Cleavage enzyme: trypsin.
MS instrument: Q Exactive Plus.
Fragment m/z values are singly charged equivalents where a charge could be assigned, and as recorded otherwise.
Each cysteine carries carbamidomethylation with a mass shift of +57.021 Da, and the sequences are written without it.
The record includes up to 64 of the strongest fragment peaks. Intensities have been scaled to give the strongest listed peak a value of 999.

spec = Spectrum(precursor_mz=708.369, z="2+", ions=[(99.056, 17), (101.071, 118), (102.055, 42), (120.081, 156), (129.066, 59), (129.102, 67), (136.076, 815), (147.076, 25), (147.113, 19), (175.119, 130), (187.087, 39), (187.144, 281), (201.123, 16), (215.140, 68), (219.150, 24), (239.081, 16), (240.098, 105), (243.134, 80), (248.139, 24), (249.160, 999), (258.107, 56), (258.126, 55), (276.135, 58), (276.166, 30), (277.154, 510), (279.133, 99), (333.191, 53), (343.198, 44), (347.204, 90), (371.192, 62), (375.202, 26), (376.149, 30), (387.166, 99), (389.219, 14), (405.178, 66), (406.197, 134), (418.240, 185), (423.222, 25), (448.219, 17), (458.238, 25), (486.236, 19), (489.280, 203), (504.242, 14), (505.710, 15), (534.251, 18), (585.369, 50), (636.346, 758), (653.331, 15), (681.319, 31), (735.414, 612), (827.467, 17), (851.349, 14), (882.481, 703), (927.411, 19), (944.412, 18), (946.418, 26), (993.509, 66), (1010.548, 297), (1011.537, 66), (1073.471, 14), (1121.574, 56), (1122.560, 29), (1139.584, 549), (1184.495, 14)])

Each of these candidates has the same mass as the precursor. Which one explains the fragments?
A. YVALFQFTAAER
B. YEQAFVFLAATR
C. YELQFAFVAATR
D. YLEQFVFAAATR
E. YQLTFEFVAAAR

It's D: YLEQFVFAAATR. A count of matched b and y ions gives 2 for A, 4 for B, 10 for C, 14 for D and 3 for E.

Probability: 99%
Marked peaks: 175.119 is y1 +R | 276.166 is y2 +T | 347.204 is y3 +A | 418.240 is y4 +A | 489.280 is y5 +A | 636.346 is y6 +F | 735.414 is y7 +V | 882.481 is y8 +F | 1010.548 is y9 +Q | 1139.584 is y10 +E | 277.154 is b2 +YL | 406.197 is b3 +E | 534.251 is b4 +Q | 681.319 is b5 +F | 993.509 is y9-NH3 | 1121.574 is y10-H2O | 1122.560 is b10-H2O | 249.160 is a2 | 653.331 is a5 | 215.140 is int LE-CO | 240.098 is int EQ-H2O | 243.134 is int LE | 248.139 is int QF-CO | 258.107 is int EQ | 276.135 is int QF | 371.192 is int LEQ | 375.202 is int QFV | 387.166 is int EQF-H2O | 389.219 is int VFAA | 405.178 is int EQF | 504.242 is int EQFV | 101.071 is imm Q | 102.055 is imm E | 120.081 is imm F | 136.076 is imm Y